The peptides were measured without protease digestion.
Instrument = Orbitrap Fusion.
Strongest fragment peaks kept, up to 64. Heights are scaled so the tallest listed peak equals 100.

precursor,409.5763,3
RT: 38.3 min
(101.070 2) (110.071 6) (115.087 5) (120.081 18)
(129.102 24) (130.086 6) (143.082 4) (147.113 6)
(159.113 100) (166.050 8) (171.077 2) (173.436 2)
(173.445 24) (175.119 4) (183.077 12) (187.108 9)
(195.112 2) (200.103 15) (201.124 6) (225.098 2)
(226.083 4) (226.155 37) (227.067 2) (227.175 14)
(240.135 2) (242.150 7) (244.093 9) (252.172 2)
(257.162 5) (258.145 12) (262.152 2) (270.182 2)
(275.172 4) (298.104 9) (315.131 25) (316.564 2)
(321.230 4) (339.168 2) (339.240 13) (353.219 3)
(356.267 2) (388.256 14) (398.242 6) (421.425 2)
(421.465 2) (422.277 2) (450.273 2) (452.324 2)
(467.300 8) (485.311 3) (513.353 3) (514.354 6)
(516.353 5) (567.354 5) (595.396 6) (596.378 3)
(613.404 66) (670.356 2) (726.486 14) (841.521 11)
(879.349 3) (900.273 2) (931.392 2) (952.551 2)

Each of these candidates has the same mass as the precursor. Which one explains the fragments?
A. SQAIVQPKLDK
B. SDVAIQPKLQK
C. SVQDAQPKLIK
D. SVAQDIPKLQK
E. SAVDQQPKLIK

SVAQDIPKLQK, choice D.

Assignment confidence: 99%
Identified fragments: 101.070 (Q immonium); 129.102 (y1-H2O); 130.086 (y1-NH3); 147.113 (y1); 159.113 (a2); 187.108 (b2); 200.103 (int. AQ); 226.155 (int. PK); 240.135 (b3-H2O); 242.150 (int. LQ); 244.093 (int. QD); 257.162 (y2-H2O); 258.145 (b3); 275.172 (y2); 315.131 (int. AQD); 339.240 (int. IPK); 388.256 (y3); 452.324 (int. IPKL); 467.300 (int. PKLQ); 516.353 (y4); 596.378 (y5-NH3); 613.404 (y5); 726.486 (y6); 841.521 (y7); 952.551 (b9)